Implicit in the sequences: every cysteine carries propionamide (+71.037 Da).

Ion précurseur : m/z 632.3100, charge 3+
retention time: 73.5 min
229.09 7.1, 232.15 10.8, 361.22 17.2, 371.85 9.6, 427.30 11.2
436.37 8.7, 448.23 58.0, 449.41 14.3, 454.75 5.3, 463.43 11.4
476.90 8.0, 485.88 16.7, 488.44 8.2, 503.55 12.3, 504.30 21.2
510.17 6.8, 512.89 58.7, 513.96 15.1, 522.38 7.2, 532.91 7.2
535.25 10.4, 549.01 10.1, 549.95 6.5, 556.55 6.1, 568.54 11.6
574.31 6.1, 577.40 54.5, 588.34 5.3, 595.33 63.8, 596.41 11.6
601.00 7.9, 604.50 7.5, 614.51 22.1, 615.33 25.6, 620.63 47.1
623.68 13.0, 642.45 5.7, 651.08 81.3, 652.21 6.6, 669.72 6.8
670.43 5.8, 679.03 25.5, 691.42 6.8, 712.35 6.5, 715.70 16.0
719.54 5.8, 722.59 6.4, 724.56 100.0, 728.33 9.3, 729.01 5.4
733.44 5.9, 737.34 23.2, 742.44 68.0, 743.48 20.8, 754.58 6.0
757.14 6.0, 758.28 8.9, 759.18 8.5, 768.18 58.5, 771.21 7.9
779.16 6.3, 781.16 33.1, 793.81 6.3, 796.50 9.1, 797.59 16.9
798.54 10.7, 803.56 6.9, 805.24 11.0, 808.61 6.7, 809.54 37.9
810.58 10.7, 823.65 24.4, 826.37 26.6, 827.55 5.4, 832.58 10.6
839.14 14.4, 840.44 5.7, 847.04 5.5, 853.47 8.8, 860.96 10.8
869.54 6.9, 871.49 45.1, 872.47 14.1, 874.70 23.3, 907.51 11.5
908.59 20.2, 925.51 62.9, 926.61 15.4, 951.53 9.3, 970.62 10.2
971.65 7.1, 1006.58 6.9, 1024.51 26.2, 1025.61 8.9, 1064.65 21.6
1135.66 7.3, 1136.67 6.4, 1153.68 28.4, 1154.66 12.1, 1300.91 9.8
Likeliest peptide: QPLTVDGDVVEFFSEGR
Confidence: secure, 99%
Chemical formula: C84H127N21O29
Calculated monoisotopic mass: 1893.9109 Da
Error: -1.4 ppm
Explained intensity: 62%
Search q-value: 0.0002
Precursor neutral mass: 1893.908 Da
Order not fixed by the main ion series: Q1-L3, D6-D8
Labelled peaks:
- b13++, 724.56
- b12++, 651.08
- y6, 742.44
- y5, 595.33
- b9, 925.51
- b10++, 512.89
- b14++, 768.18
- y4, 448.23
- b11++, 577.40
- y7, 871.49
- b11, 1153.68
- b8, 826.37
- b10, 1024.51
- y12++, 679.03
- b15-H2O++, 823.65
- y6 iso1, 743.48
- y3, 361.22
- y8++, 485.88
- b9 iso1, 926.61
- y4 iso1, 449.41
- y7 iso1, 872.47
- b11 iso1, 1154.66
- b11-H2O++, 568.54
- y5 iso1, 596.41
- b9-H2O, 907.51
- b9++, 463.43
- y2, 232.15
- b16++, 860.96
- b15++, 832.58
- y9++, 535.25
- y8, 970.62
- y6++, 371.85
- y13++, 728.33
- b10 iso1, 1025.61
- y7-H2O, 853.47
- y7++, 436.37
- b11-H2O, 1135.66
- b5-NH3, 522.38
- y8 iso1, 971.65
- b10-H2O, 1006.58
- b11-H2O iso1, 1136.67
- y14++, 779.16
- b8 iso1, 827.55

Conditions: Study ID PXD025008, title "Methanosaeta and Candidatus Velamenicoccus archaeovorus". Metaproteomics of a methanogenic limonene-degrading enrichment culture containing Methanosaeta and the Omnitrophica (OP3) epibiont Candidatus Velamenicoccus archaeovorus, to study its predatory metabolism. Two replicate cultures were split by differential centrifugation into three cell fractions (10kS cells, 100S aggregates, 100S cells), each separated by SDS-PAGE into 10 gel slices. Conditions of this sample: run type: fraction series; organism: Methanosaeta and Candidatus Velamenicoccus archaeovorus (enrichment culture); material: cells; medium: methanogenic medium with limonene as carbon source; extract: 10 000 S pellet (10kS cells); fraction: gel slice 04. Enzyme used for proteolysis: trypsin. Acquired on LTQ Orbitrap Velos with CID. Fragment masses are of low resolution, good to about 0.5 m/z.